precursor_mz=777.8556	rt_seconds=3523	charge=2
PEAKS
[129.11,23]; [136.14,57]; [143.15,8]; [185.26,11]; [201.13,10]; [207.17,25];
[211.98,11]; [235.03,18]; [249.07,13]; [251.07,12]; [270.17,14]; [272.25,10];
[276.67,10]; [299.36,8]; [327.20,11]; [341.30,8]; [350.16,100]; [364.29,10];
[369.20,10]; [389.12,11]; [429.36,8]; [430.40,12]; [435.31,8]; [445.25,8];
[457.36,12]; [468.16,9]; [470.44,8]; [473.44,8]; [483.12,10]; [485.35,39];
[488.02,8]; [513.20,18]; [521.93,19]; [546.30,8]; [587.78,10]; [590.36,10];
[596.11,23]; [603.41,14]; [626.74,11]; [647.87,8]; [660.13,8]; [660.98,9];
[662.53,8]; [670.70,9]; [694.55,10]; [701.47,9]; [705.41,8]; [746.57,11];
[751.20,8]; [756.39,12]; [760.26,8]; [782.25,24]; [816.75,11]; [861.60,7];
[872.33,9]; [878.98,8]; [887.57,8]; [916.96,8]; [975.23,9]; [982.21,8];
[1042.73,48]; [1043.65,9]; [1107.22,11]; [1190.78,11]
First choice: YADYPEAFAGWHK [99%]
Precursor error: +1.7 ppm | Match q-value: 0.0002 | Protein match: Cytochrome c oxidase subunit 1 (Mchl_3586, B7KVJ8) | Protein positions: 463-475 | Organism: Methylorubrum extorquens
Fragment ions: y3+ = 470.44; y8++ = 473.44; y9+ = 1042.73; y9++ = 521.93; y10++ = 603.41; y11++ = 660.98; b2+ = 235.03; b3+ = 350.16; b4+ = 513.20; y1-H2O+ = 129.11; a2+ = 207.17; a4+ = 485.35; y9+ M+1 = 1043.65

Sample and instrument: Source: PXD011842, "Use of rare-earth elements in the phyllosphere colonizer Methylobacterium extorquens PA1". Organism: Methylorubrum extorquens PA1. Recorded for this sample: strain: PA1; material: bacterial cells. The proteins underwent trypsin digestion. Measured on Orbitrap Fusion (HCD). Fragment masses are of low resolution, good to about 0.5 m/z.